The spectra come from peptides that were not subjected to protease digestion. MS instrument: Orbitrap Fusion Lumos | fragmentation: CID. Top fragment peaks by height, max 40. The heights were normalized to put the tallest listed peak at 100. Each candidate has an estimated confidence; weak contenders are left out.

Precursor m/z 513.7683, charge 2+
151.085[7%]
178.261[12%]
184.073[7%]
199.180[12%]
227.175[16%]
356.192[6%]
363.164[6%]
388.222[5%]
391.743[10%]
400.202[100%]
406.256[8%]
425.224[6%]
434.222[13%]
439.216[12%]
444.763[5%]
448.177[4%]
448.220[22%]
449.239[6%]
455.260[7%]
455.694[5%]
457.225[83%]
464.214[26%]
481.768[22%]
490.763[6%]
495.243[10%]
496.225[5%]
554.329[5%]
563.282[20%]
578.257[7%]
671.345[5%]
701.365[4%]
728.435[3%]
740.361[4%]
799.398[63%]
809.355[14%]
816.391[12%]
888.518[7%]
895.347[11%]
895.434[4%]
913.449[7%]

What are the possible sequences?
LPDM(ox)VVSHL 99%

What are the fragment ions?
- 356.192: y3
- 425.224: y8-CH4SO++
- 439.216: b8-H2O++
- 448.220: b8++
- 455.260: y4
- 457.225: y8++
- 481.768: precursor-CH4SO++
- 554.329: y5
- 671.345: b6
- 701.365: y6
- 740.361: b7-H2O
- 816.391: y7
- 895.434: b8
- 913.449: y8

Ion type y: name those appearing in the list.
y3, y4, y5, y6, y7 and y8.